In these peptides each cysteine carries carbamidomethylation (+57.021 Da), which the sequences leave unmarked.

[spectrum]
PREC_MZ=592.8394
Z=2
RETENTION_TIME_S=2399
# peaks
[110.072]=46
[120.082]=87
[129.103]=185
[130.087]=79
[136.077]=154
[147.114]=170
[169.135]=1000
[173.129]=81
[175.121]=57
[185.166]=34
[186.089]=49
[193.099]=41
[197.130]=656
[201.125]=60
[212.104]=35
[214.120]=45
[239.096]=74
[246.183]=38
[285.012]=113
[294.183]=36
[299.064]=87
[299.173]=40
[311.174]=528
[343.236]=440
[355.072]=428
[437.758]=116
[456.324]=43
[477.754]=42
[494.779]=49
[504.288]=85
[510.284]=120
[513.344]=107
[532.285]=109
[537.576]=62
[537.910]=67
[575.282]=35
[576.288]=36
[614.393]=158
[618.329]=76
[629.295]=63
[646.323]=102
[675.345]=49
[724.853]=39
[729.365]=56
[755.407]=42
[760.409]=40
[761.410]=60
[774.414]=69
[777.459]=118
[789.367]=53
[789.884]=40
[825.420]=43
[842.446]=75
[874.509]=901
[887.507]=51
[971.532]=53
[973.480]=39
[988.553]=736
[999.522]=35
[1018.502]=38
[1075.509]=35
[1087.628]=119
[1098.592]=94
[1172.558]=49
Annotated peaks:
147.114 y1 +K
246.183 y2 +V
343.236 y3 +P
456.324 y4 +L
513.344 y5 +G
614.393 y6 +T
777.459 y7 +Y
874.509 y8 +P
437.758 y8++
988.553 y9 +N
494.779 y9++
1087.628 y10 +V
197.130 b2 +PV
311.174 b3 +N
729.365 b7
842.446 b8 +L
129.103 y1-H2O
130.087 y1-NH3
971.532 y9-NH3
825.420 b8-NH3
169.135 a2
212.104 internal NP
214.120 internal VN
136.077 immonium Y
Top hit: PVNPYTGLPVK
Assignment confidence: very strong
Modified residues: none
Precursor error: +3.5 ppm
Backbone bonds with an ion: 10 of 10
Source protein: F-box only protein 15 (FBXO15, Q8NCQ5)
Residues: 176-186
Species: Homo sapiens
Observed mass: 1183.664 Da

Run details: In terms of species, the sample is from Homo sapiens. The protein sample was treated with trypsin for digestion. Acquired with HCD fragmentation.